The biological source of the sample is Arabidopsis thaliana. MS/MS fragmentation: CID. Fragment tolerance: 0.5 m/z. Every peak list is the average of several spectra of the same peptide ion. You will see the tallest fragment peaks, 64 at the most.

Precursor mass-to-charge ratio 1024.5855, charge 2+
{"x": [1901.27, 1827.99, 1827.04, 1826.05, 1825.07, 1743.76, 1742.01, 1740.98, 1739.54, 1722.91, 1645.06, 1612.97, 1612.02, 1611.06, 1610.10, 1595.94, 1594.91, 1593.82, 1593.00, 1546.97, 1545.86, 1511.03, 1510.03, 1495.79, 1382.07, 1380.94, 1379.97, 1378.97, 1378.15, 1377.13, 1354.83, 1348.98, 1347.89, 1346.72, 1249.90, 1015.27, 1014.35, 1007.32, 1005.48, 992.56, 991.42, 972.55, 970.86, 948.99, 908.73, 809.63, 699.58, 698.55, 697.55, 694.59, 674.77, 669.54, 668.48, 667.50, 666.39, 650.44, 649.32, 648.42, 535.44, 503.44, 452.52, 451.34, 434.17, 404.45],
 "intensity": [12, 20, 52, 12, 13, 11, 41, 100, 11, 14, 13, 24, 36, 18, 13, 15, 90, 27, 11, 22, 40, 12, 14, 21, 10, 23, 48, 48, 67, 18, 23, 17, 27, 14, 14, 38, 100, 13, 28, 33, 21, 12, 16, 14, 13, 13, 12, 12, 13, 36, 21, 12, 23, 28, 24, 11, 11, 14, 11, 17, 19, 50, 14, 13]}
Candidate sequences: {"[iTRAQ8plex]-VVPVLSQPDDGWK[iTRAQ8plex]": "90%"}
Elemental formula: C80[13C]14H150N22[15N]2O26 | Share of listed intensity explained: 15% | Bond coverage: 5 of 12
Peak identities: b1 (404.45); y1 (451.34); y1 13C (452.52); b2 (503.44); y3 (694.59); y4 (809.63); b10 (1354.83); y11 (1545.86); y11 13C (1546.97); y12 (1645.06)